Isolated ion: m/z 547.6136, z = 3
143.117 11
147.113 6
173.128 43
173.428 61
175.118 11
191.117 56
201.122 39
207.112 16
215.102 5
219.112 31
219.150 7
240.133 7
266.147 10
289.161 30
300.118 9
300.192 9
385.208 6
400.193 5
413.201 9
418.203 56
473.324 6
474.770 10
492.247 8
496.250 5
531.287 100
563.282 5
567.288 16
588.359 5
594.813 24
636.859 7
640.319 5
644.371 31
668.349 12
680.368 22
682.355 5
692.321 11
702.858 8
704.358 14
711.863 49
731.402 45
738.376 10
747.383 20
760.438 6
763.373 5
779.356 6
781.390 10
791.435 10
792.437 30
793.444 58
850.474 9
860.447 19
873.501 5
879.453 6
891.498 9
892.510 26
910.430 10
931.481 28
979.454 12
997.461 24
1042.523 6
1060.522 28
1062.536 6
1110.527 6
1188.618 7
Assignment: FASFKEAESLLENR
Match probability: 0.99
Other contenders: none in contention
Theoretical neutral mass: 1639.8206 Da
Precursor mass error: -1.0 ppm
Backbone bonds with an ion: 13 of 13
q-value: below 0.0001
Protein: HMGL-like protein (CLOSTASPAR_01051, C0CVP8)
Organism: [Clostridium] asparagiforme
Observed mass: 1639.819 Da
Peak identities: 531.287 [y4]; 418.203 [y3]; 191.117 [a2]; 711.863 [y12 2+]; 731.402 [y6]; 173.128 [internal-SL-CO]; 201.122 [internal-SL]; 644.371 [y5]; 219.112 [b2]; 289.161 [y2]; 931.481 [y8]; 1060.522 [y9]; 997.461 [b9]; 594.813 [y10 2+]; 747.383 [y13 2+]; 860.447 [y7]; 979.454 [b9-H2O]; 668.349 [y11 2+]; 175.118 [y1]; 266.147 [y4 2+]; 910.430 [b8]; 738.376 [y13-H2O 2+]; 781.390 [b7]; 492.247 [internal-SFKE]; 702.858 [y12-H2O 2+]; 1188.618 [y10]; 1042.523 [y9-H2O]; 400.193 [y3-H2O]; 763.373 [b7-H2O]

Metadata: The sample: material: cell lysate; treatment: vehicle (DMSO); time: 4 h. Protein digestion was performed with trypsin. Instrument: Orbitrap Fusion.